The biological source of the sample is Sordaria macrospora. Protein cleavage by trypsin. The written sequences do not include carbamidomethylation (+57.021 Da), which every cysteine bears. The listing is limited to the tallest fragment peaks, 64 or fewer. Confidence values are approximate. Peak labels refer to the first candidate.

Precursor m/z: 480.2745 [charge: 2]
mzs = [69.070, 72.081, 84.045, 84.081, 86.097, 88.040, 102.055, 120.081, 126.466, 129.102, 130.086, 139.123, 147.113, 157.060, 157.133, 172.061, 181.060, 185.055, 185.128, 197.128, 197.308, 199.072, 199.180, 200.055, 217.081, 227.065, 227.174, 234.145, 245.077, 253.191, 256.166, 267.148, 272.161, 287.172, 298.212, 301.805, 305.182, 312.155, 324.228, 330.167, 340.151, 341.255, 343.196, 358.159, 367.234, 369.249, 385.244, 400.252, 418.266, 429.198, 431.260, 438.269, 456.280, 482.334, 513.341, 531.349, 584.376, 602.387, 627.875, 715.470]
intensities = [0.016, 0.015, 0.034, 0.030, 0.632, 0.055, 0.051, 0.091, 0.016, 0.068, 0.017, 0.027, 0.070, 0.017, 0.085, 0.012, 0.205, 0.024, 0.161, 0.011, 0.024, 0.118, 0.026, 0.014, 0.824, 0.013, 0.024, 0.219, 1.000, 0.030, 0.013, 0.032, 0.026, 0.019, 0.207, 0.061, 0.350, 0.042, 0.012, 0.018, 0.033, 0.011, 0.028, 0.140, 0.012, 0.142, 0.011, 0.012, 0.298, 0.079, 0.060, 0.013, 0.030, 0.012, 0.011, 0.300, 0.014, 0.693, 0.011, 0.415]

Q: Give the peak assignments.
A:
147.113 → y1 +K
234.145 → y2 +S
305.182 → y3 +A
418.266 → y4 +I
531.349 → y5 +I
602.387 → y6 +A
715.470 → y7 +I
245.077 → b2 +DE
358.159 → b3 +I
429.198 → b4 +A
129.102 → y1-18
130.086 → y1-17
287.172 → y3-18
400.252 → y4-18
513.341 → y5-18
584.376 → y6-18
227.065 → b2-18
340.151 → b3-18
88.040 → a1
217.081 → a2
330.167 → a3
157.133 → internal IA-28
185.128 → internal IA
199.180 → internal II-28
227.174 → internal II
272.161 → internal IAS
298.212 → internal IAI
369.249 → internal AIIA
385.244 → internal IIAS
84.045 → imm E-18
84.081 → imm K-17
86.097 → imm L/I
102.055 → imm E

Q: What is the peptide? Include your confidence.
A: DEIAIIASK [very strong]